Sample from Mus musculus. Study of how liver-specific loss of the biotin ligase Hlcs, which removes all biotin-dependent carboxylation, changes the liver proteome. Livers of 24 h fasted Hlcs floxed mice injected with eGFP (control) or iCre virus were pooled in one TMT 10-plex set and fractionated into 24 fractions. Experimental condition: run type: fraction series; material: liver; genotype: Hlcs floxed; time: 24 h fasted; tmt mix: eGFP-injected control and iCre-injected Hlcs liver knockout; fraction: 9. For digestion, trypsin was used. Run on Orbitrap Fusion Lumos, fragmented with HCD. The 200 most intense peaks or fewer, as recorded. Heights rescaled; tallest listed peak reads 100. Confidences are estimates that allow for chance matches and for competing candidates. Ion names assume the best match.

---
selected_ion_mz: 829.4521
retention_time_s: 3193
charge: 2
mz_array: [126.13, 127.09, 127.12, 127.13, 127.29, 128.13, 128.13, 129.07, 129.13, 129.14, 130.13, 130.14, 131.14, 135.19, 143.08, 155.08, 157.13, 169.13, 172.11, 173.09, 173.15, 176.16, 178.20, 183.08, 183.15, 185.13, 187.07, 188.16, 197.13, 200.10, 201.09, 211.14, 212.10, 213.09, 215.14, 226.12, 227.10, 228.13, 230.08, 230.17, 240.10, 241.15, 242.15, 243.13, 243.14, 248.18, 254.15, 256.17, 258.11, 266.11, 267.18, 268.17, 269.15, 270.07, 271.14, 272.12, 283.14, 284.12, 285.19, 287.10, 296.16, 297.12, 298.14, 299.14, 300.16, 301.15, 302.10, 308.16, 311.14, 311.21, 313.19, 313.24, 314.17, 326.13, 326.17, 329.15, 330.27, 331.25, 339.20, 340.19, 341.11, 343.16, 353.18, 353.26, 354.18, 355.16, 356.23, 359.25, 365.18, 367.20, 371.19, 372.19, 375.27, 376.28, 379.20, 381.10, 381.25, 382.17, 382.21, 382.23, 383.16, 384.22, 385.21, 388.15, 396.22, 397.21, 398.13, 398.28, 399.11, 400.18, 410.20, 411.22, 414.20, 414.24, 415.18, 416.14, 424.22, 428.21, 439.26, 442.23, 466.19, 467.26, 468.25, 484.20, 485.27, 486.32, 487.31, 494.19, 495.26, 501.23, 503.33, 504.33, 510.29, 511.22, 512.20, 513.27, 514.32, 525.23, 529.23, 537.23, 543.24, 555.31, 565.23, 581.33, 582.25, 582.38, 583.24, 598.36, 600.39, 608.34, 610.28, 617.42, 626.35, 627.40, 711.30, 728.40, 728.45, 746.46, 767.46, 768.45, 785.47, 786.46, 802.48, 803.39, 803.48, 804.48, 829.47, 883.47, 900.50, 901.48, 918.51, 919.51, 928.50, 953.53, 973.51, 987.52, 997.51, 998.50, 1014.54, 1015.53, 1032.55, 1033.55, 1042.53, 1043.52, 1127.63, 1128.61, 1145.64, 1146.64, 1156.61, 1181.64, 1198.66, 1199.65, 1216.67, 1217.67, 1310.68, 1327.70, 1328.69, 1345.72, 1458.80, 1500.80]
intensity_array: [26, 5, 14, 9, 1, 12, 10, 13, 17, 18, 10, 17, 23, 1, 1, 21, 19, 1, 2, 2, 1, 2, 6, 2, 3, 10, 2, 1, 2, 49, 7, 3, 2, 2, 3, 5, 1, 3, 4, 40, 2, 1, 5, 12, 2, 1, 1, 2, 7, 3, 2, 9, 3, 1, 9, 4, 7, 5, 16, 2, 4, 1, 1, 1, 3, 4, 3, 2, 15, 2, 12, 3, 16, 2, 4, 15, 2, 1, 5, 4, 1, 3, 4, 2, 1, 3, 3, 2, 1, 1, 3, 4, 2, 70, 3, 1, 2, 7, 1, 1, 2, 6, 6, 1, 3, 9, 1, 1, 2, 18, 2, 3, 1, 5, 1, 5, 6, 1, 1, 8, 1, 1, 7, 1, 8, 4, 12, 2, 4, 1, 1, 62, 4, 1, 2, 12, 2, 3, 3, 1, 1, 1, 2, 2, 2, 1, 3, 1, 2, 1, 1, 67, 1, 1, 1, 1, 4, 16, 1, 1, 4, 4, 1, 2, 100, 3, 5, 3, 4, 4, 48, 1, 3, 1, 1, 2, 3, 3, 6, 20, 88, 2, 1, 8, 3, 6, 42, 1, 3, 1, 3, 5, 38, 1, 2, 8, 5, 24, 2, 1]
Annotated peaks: 376.28 is y1 +K[+229.1629], 504.33 is y2 +Q, 617.42 is y3 +L, 746.46 is y4 +E, 803.48 is y5 +G, 918.51 is y6 +D, 1032.55 is y7 +N, 1145.64 is y8 +L, 1216.67 is y9 +A, 1345.72 is y10 +E, 1458.80 is y11 +I, 200.10 is b3 +GAA, 313.19 is b4 +I, 442.23 is b5 +E, 513.27 is b6 +A, 626.35 is b7 +L, 359.25 is y1-NH3, 486.32 is y2-H2O, 487.31 is y2-NH3, 600.39 is y3-NH3, 728.45 is y4-H2O, 785.47 is y5-H2O, 786.46 is y5-NH3, 900.50 is y6-H2O, 901.48 is y6-NH3, 1014.54 is y7-H2O, 1015.53 is y7-NH3, 1127.63 is y8-H2O, 1128.61 is y8-NH3, 1198.66 is y9-H2O, 1199.65 is y9-NH3, 1327.70 is y10-H2O, 1328.69 is y10-NH3, 424.22 is b5-H2O, 495.26 is b6-H2O, 608.34 is b7-H2O, 172.11 is a3, 285.19 is a4, 414.24 is a5, 485.27 is a6, 598.36 is a7, 143.08 is internal AA, 157.13 is internal AI-CO, 173.09 is internal EA-CO, 183.08 is internal EA-H2O, 185.13 is internal AI, 187.07 is internal GE, 201.09 is internal EA, 215.14 is internal IE-CO, 228.13 is internal LN, 230.08 is internal ND, 242.15 is internal LQ, 243.13 is internal IE, 256.17 is internal AAI, 287.10 is internal NDG, 296.16 is internal AIE-H2O, 300.16 is internal GEL, 302.10 is internal DGE, 314.17 is internal AIE, 343.16 is internal LND, 353.18 is internal ELQ-H2O, 371.19 is internal ELQ, 385.21 is internal AAIE, 400.18 is internal LNDG, 414.20 is internal ALND, 415.18 is internal DGEL, 416.14 is internal NDGE, 428.21 is internal EALN, 230.17 is cleaved tag, 126.13 is reporter ion, 127.12 is reporter ion, 127.13 is reporter ion, 128.13 is reporter ion, 128.13 is reporter ion, 129.13 is reporter ion, 129.14 is reporter ion, 130.13 is reporter ion, 130.14 is reporter ion, 131.14 is reporter ion, 804.48 is y5 isotope, 919.51 is y6 isotope, 1033.55 is y7 isotope, 1146.64 is y8 isotope, 1217.67 is y9 isotope
ID: GAAIEALNDGELQK[+229.1629] (0.99)
Modified residues: a TMT 6/10/11-plex tag on K14; Molecular formula: C68[13C]4H121N18[15N]O25; Precursor error: +0.7 ppm; Bond coverage: 11 of 13; Organism: Mus musculus; Neutral mass: 1656.890 Da; Order not shown by the fragments: G1-A3